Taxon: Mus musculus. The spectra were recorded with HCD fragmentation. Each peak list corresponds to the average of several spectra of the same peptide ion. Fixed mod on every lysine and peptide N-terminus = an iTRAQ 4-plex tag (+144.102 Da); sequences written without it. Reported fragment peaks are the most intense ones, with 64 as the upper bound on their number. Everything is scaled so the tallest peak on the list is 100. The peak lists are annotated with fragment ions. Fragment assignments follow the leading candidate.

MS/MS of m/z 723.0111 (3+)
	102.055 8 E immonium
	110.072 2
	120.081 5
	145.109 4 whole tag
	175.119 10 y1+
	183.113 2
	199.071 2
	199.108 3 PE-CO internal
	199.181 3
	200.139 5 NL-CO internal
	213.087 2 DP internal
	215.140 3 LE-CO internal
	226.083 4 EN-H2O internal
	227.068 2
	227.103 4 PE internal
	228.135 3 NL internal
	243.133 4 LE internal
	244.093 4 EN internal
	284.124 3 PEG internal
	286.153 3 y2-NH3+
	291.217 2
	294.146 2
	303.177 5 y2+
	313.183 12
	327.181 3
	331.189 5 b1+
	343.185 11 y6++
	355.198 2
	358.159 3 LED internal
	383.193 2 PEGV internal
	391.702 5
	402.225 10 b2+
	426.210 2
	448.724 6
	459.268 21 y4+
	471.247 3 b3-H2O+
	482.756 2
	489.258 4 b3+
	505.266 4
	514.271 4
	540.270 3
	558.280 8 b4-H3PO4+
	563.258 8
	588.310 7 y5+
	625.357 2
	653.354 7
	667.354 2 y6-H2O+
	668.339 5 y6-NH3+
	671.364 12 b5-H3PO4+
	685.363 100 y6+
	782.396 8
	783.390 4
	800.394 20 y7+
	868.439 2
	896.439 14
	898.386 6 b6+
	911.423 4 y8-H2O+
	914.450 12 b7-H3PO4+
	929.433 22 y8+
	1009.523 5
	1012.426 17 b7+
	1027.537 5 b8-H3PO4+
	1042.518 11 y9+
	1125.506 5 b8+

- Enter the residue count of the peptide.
  It contains 17 residues.

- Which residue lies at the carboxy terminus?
  Residue: arginine (R).

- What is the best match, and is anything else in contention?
  WASS[Phospho]LENLLEDPEGVQR - 0.90 / WAS[Phospho]SLENLLEDPEGVQR - 0.10

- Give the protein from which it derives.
  Regulator of G-protein signaling 10 (Rgs10, Q9CQE5), residues 38 to 54.